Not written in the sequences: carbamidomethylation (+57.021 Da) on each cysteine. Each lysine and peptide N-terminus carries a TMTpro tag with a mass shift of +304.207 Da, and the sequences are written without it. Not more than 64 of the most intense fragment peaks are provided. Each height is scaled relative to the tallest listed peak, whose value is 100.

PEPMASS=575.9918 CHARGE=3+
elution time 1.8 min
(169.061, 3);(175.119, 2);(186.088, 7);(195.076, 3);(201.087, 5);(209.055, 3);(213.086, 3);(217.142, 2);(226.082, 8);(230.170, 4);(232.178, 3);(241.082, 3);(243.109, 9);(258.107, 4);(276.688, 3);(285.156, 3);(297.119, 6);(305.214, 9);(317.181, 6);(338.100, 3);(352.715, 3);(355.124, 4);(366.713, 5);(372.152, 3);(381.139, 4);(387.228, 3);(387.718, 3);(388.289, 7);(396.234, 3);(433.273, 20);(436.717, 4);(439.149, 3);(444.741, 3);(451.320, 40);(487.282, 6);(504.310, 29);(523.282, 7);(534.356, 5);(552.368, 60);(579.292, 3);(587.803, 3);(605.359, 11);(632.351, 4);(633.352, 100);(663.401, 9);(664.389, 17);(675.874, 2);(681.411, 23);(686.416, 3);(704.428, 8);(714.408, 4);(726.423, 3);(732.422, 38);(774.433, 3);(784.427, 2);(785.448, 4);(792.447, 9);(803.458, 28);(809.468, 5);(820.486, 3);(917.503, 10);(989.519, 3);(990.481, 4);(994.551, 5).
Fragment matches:
186.088 int(AN)
201.087 int(AE)
243.109 int(NQ)
258.107 int(QE)
276.688 y2++
285.156 int(VAN)
305.214 whole tag
372.152 int(NQE)
396.234 y4-H2O++
433.273 b1
451.320 y1
487.282 b2-NH3
504.310 b2
534.356 y2-H2O
552.368 y2
605.359 a3
633.352 b3
663.401 y3-H2O
664.389 y3-NH3
681.411 y3
704.428 a4
714.408 b4-H2O
732.422 b4
785.448 b5-H2O
792.447 y4-NH3
803.458 b5
809.468 y4
917.503 b6
994.551 y6
Plausible peptides:
* QAEVANQETK (0.99)
Modifications: only the fixed ones; Chemical formula: C61[13C]14H126N16[15N]4O25; Precursor error: -1.1 ppm; Share of listed intensity explained: 79%; Bond coverage: 9 of 9; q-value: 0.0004; Source protein: Non-histone chromosomal protein HMG-14 (HMGN1, P05114); Protein positions: 62-71; Taxon: Homo sapiens; Stretches of unproven order: none

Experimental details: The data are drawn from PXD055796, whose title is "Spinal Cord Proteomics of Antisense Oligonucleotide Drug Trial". Origin (species): Homo sapiens. Recorded for this sample: run type: fraction series; material: spinal cord tissue; extract: high-pH reversed-phase peptide fraction; fraction: 54. Protease for the digest: trypsin. Instrument = Orbitrap Astral; fragmentation = HCD.